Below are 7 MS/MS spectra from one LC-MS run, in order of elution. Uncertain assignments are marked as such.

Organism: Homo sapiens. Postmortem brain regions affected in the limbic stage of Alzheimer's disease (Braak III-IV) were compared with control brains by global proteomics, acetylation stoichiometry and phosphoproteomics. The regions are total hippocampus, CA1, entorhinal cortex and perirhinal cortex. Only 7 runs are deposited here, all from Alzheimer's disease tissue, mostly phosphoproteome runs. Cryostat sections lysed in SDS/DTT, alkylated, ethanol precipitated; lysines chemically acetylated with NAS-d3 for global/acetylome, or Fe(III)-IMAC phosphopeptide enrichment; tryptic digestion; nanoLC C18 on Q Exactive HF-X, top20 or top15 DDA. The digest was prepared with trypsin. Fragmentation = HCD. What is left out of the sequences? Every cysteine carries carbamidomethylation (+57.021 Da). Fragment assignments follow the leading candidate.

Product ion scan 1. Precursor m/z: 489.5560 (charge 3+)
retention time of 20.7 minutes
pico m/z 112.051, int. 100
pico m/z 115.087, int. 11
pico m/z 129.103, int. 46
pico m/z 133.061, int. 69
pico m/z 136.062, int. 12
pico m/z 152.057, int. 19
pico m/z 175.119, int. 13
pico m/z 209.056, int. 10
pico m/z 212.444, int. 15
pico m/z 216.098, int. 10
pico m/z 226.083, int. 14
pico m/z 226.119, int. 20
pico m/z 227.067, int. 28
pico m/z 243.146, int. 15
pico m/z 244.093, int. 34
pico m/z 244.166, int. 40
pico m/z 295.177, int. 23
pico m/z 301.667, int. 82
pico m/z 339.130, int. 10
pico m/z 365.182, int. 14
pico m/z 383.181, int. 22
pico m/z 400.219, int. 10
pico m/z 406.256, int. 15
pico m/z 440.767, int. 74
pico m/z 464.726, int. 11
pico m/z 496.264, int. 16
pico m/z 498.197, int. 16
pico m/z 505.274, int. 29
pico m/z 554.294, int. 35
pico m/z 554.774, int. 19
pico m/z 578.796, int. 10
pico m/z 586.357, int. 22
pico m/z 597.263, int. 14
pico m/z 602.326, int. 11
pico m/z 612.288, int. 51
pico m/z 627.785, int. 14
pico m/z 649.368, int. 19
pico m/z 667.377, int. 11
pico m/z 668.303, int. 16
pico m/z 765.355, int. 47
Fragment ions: 129.103 = y1-H2O | 216.098 = a2 | 226.083 = b2-H2O | 227.067 = b2-NH3 | 244.093 = b2 | 244.166 = y2 | 383.181 = y7²⁺ | 400.219 = y4-H3PO4 | 498.197 = y4 | 554.774 = y10²⁺ | 597.263 = y5 | 612.288 = y11²⁺ | 667.377 = y7-H3PO4 | 668.303 = y6 | 765.355 = y7
Suggested sequence: DQDTNKPAVSS(ph)PK
Match probability: 0.90
Other possibilities: DQDTNKPAVS(ph)SPK, 0.10
The fragments leave the site open.
Bonds covered: 7 of 12
Order taken from the database: D1-Q2, T4-K6, S10-S11, P12-K13

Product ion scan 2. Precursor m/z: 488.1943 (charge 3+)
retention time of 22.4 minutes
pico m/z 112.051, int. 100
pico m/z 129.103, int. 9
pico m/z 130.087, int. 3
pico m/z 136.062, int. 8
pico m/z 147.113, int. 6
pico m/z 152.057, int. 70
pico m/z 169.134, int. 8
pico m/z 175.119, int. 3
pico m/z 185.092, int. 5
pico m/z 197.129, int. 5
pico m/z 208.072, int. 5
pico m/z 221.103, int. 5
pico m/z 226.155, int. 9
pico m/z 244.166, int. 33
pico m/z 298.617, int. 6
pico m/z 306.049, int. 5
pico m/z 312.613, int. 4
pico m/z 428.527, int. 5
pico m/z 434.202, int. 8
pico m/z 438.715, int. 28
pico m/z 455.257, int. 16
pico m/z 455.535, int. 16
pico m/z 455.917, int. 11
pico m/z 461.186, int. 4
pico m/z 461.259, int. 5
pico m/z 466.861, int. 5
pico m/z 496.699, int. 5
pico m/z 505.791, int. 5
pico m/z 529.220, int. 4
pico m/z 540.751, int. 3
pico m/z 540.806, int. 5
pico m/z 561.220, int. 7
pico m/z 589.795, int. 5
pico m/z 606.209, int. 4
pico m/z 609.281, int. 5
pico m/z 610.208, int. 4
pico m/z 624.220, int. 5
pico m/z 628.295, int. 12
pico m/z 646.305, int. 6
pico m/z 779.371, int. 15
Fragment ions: 129.103 = y1-H2O | 130.087 = y1-NH3 | 147.113 = y1 | 221.103 = b2-CH4SO | 226.155 = y2-H2O | 244.166 = y2 | 312.613 = b5²⁺ | 455.535 = prec-H3PO4³⁺ | 466.861 = prec-CH4SO³⁺ | 496.699 = b9-H3PO4²⁺ | 540.751 = y10-H3PO4²⁺ | 561.220 = b10-H3PO4²⁺ | 606.209 = b5-H2O | 609.281 = y11-H3PO4²⁺ | 610.208 = b10²⁺ | 624.220 = b5 | 628.295 = y6-H3PO4
Suggested sequence: M(ox)HDSHLGS(ph)EEPK
Match probability: 0.98
Other possibilities: nothing close
Bonds covered: 3 of 11
Order taken from the database: M1-H5, L6-E10

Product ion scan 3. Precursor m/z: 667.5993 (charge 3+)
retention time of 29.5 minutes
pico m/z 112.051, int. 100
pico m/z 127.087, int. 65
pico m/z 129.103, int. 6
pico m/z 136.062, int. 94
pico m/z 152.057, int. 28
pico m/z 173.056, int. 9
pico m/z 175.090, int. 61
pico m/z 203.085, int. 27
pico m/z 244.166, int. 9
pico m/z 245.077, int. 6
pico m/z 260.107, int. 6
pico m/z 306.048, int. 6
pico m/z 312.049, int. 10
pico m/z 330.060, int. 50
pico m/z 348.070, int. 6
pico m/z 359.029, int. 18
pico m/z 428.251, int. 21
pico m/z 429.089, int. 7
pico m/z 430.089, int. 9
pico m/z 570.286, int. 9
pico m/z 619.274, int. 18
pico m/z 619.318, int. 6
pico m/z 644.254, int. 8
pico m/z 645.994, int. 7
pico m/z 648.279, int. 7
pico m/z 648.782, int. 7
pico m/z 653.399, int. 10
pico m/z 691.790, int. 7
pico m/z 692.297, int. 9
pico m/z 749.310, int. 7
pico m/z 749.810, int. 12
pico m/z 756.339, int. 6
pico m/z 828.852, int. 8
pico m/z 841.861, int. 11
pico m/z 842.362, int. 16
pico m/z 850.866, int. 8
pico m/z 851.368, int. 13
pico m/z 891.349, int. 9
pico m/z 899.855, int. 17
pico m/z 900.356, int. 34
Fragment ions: 129.103 = y1-H2O | 175.090 = a2 | 203.085 = b2 | 244.166 = y2 | 260.107 = b3 | 428.251 = y4 | 648.279 = y12²⁺ | 648.782 = y12²⁺ iso1 | 653.399 = y6 | 691.790 = y13²⁺ | 692.297 = y13²⁺ iso1 | 749.310 = y14²⁺ | 749.810 = y14²⁺ iso1 | 850.866 = y17-H3PO4²⁺ | 851.368 = y17-H3PO4²⁺ iso1 | 891.349 = y17-NH3²⁺ | 899.855 = y17²⁺ | 900.356 = y17²⁺ iso1
Suggested sequence: AMGDEDSGDSDTS(ph)PKPSPK
Match probability: 0.65
Other possibilities: AMGDEDSGDS(ph)DTSPKPSPK, 0.15; AMGDEDSGDSDT(ph)SPKPSPK, 0.10
The fragments leave the site open.

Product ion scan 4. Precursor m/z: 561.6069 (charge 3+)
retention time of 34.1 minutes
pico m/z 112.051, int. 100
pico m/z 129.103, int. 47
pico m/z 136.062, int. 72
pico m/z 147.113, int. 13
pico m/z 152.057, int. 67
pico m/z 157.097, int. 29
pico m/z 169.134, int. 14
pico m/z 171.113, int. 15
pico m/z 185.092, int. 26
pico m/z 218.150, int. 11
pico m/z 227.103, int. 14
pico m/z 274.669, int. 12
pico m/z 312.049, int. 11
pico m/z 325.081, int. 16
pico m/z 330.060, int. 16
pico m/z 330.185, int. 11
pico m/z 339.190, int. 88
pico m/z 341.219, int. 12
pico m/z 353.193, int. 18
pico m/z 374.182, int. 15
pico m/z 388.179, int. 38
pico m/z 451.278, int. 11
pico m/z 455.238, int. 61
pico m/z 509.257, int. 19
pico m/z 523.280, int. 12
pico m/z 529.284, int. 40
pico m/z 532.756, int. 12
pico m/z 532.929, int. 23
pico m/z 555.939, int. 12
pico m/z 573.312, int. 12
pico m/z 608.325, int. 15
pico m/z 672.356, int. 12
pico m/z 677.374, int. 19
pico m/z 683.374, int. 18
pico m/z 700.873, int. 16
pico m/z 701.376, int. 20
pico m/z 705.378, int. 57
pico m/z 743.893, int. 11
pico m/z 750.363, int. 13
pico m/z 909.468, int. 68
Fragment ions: 129.103 = y1-H2O | 147.113 = y1 | 157.097 = a2 | 185.092 = b2 | 353.193 = y7²⁺ | 509.257 = y5 | 573.312 = y11²⁺ | 608.325 = y6 | 700.873 = y14-H3PO4²⁺ | 701.376 = y14-H3PO4²⁺ iso1 | 705.378 = y7
Suggested sequence: SPSVS(ph)PSKQPVSTSSK
Match probability: 0.55
Other possibilities: SPS(ph)VSPSKQPVSTSSK, 0.30
The fragments leave the site open.

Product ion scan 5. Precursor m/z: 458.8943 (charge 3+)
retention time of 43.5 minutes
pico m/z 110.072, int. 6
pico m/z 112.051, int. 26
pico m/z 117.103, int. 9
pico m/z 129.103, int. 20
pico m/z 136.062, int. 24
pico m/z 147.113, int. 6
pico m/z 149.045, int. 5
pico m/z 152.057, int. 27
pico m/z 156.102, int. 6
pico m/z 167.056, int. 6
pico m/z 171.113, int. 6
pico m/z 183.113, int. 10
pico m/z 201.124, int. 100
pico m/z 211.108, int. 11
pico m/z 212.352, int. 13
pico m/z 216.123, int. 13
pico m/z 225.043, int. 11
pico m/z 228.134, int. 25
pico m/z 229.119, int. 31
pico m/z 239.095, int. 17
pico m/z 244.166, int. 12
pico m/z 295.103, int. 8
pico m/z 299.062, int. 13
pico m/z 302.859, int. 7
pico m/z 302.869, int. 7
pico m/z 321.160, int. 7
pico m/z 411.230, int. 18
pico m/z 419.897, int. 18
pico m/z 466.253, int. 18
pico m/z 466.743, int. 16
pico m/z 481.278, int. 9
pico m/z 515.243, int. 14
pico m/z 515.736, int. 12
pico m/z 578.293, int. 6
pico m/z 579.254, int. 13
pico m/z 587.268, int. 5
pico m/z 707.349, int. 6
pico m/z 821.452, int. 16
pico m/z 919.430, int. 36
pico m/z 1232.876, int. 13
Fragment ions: 129.103 = y1-H2O | 147.113 = y1 | 201.124 = a2 | 211.108 = b2-H2O | 228.134 = internal-VQ | 229.119 = b2 | 244.166 = y2 | 411.230 = y8-H3PO4²⁺ | 481.278 = y5-H3PO4 | 515.243 = y9-H2O²⁺ | 515.736 = y9-NH3²⁺ | 579.254 = y5 | 707.349 = y6 | 821.452 = y8-H3PO4 | 919.430 = y8
Suggested sequence: DLVQPDKPAS(ph)PK
Match probability: 0.99
Other possibilities: nothing close
Bonds covered: 6 of 11
Order taken from the database: D1-L2, V3-Q4, P5-D6, P8-S10

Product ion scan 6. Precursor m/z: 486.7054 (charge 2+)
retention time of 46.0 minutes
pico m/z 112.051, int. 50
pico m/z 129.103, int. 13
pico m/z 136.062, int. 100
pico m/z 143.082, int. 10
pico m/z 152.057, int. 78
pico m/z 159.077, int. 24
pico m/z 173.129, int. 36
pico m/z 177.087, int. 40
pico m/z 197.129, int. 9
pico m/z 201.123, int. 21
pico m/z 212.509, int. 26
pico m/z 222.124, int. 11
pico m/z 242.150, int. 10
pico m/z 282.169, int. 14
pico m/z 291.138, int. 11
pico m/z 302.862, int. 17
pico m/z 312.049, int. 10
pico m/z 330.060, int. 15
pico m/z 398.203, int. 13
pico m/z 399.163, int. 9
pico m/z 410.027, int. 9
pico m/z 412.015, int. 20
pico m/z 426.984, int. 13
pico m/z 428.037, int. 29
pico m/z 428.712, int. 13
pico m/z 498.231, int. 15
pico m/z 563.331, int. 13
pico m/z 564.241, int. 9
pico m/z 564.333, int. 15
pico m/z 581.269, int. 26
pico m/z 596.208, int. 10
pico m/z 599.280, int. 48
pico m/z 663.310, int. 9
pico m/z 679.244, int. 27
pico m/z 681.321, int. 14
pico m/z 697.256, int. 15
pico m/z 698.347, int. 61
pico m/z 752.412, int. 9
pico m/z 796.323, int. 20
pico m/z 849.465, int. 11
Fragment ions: 159.077 = y2-H2O | 173.129 = a2 | 177.087 = y2 | 201.123 = b2 | 398.203 = b4-H3PO4 | 599.280 = b6-H3PO4 | 679.244 = b6-H2O | 697.256 = b6 | 698.347 = b7-H3PO4 | 796.323 = b7
Suggested sequence: SLS(ph)QSNVAS
Match probability: 0.80
Other possibilities: SLSQS(ph)NVAS, 0.15
The fragments leave the site open.

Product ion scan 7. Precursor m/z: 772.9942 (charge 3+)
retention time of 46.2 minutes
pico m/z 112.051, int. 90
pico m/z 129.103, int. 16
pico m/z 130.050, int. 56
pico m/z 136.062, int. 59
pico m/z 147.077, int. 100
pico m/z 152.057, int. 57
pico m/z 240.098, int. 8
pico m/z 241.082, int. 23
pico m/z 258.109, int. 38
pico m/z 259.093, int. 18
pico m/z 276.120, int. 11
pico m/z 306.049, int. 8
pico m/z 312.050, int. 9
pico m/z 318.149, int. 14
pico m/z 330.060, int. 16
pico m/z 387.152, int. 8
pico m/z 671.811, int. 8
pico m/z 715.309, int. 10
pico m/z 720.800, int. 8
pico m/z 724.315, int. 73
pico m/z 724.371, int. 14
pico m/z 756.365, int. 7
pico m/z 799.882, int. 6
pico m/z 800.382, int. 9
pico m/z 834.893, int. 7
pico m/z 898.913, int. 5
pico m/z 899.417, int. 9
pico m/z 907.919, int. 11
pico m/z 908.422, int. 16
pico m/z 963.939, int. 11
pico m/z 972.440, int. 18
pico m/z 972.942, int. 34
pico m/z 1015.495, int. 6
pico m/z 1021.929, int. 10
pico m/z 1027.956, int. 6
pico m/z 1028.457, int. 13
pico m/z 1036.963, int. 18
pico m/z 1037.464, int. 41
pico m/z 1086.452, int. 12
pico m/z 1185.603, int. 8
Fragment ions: 130.050 = y1-NH3 | 147.077 = y1 | 258.109 = y2-H2O | 259.093 = y2-NH3 | 276.120 = y2 | 387.152 = y3-H2O | 756.365 = b13-H3PO4²⁺ | 799.882 = b14-H3PO4²⁺ | 800.382 = b14-H3PO4²⁺ iso1 | 907.919 = b16-H3PO4²⁺ | 908.422 = b16-H3PO4²⁺ iso1 | 972.440 = b17-H3PO4²⁺ | 972.942 = b17-H3PO4²⁺ iso1 | 1015.495 = b8 | 1036.963 = b18-H3PO4²⁺ | 1037.464 = b18-H3PO4²⁺ iso1 | 1185.603 = b10
Suggested sequence: KLEKEEEEGIS(ph)QESSEEEQ
Match probability: 0.80
Other possibilities: KLEKEEEEGISQES(ph)SEEEQ, 0.05
The fragments leave the site open.